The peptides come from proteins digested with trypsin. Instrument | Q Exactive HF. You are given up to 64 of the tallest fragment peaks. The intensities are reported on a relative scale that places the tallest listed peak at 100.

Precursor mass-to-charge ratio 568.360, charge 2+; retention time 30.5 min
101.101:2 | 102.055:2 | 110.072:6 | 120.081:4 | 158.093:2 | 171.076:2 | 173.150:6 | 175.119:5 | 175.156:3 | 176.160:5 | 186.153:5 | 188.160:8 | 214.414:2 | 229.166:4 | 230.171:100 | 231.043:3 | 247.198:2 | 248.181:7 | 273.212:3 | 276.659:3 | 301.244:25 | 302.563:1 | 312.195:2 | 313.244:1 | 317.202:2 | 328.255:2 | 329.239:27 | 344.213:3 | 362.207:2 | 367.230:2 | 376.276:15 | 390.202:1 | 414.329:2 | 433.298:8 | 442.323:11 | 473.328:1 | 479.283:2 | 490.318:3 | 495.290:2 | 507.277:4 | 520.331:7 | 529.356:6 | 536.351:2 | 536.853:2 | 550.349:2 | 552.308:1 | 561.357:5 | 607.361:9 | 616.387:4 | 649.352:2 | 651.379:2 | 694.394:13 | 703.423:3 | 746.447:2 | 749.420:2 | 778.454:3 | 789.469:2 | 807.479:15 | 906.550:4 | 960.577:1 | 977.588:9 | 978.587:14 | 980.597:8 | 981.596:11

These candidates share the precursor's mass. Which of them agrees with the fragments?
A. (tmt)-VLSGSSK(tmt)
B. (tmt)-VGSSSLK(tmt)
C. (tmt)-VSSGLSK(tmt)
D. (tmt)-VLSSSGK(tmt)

Result: D, (tmt)-VLSSSGK(tmt).

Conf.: very high, 99%
Matched peaks:
m/z 376.276: y1 +K(tmt)
m/z 433.298: y2 +G
m/z 520.331: y3 +S
m/z 607.361: y4 +S
m/z 694.394: y5 +S
m/z 807.479: y6 +L
m/z 329.239: b1 +(tmt)-V
m/z 442.323: b2 +L
m/z 529.356: b3 +S
m/z 616.387: b4 +S
m/z 703.423: b5 +S
m/z 789.469: y6-H2O
m/z 301.244: a1
m/z 414.329: a2
m/z 230.171: whole tag